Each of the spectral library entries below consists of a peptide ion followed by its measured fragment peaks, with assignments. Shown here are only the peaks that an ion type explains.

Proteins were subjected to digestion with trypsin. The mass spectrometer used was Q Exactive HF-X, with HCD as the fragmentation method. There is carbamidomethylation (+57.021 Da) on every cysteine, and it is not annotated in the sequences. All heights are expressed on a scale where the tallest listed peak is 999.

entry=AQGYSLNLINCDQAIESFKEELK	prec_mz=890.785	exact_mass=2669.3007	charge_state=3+
mz,I(rel),Annotation
129.104,250,y1-H2O
136.078,244,imm Y
147.115,227,y1
183.079,532,b2-NH3
200.106,999,b2
257.128,545,b3
260.200,254,y2
855.917,370,y14(2+)
880.493,244,y7
912.460,304,y15(2+)
969.007,240,y16(2+)
1009.536,372,y8
1026.022,327,y17(2+)
1122.615,211,y9
1126.093,258,y19(2+)
1236.129,426,y21(2+)
1710.830,241,y14
//
Chance of being right: 99%

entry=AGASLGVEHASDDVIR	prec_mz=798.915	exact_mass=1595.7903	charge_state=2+
mz,I(rel),Annotation
175.122,453,y1
269.128,198,b4-H2O
287.139,191,b4
382.213,241,b5-H2O
387.277,458,y3
502.305,375,y4
599.305,433,y11(2+)
655.848,351,y12(2+)
699.366,441,y13(2+)
704.366,340,y6
734.880,211,y14(2+)
763.393,167,y15(2+)
775.405,578,y7
789.908,441,precursor-H2O(2+)
822.423,252,b9
893.465,162,b10
912.466,869,y8
1041.513,999,y9
1095.522,160,b12
1140.584,211,y10
1197.601,897,y11
1210.544,197,b13
//
Chance of being right: 99%